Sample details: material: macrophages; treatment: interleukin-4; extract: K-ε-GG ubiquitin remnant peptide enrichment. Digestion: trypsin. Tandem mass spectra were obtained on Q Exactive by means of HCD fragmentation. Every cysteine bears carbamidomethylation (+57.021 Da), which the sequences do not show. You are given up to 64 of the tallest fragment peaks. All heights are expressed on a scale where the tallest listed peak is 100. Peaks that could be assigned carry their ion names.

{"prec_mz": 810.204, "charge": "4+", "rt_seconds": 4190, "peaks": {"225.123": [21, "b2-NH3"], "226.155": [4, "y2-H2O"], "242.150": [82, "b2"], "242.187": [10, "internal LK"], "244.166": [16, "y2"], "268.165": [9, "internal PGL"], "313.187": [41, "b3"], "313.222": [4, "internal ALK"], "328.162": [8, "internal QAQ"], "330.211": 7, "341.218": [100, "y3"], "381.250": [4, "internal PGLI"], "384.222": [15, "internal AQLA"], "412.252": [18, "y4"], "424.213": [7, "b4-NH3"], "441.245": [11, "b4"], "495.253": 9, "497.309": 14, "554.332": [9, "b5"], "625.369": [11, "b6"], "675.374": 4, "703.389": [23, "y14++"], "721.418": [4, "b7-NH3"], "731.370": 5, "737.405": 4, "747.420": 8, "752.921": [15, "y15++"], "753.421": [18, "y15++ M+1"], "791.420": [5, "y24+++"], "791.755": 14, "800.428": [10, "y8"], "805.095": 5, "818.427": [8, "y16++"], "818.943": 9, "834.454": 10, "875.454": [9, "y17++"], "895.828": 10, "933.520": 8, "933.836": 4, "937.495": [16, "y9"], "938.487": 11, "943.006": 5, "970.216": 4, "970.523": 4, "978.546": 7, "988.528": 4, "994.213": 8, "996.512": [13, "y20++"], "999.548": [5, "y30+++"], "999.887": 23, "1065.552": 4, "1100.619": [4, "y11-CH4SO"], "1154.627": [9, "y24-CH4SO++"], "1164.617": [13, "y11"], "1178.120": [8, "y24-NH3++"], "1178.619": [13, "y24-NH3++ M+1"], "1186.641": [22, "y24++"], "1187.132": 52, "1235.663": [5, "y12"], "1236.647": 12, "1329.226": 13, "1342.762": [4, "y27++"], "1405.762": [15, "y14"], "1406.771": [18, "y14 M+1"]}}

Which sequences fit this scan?
  IQAQLALKPGLIGNANMVGLANLHAM(ox)GIAPPK (prob. 99%)